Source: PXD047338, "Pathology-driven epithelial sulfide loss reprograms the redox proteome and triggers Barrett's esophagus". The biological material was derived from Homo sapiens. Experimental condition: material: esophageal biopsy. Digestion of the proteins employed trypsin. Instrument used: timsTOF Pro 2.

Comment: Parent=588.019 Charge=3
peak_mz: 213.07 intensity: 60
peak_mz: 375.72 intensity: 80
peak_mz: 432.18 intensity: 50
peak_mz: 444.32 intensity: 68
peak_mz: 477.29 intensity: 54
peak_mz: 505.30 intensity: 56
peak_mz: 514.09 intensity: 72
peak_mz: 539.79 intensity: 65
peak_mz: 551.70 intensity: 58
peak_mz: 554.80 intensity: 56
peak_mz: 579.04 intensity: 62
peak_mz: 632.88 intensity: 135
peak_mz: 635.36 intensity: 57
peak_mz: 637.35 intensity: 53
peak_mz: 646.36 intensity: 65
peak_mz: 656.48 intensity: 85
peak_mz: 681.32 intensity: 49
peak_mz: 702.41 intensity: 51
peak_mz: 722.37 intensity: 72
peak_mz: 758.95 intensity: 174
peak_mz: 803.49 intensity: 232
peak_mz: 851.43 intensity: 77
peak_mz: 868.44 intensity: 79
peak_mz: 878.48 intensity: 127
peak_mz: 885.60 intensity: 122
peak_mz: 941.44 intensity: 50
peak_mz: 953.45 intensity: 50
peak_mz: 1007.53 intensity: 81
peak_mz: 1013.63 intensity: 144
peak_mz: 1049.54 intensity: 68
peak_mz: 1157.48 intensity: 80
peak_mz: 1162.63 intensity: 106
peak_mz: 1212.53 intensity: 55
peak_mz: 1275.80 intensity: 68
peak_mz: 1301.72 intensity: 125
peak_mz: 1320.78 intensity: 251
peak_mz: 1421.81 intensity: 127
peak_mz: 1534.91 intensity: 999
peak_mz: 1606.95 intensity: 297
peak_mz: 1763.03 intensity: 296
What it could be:
1. K(+27.99)ALTGHLEEVVLALLK [85%]
2. (+27.99)-KALTGHLEEVVLALLK [5%]
Localization is not certain.
Source protein: Annexin A1 (ANXA1, P04083); Protein's organism: Homo sapiens
Explained peaks under the best match:
444.32 y4
656.48 y6
1013.63 y9
1320.78 y12
1421.81 y13
1534.91 y14
803.49 y15 2+
878.48 b8
1007.53 b9
702.41 y13-H2O 2+
758.95 y14-H2O 2+
1301.72 b12-NH3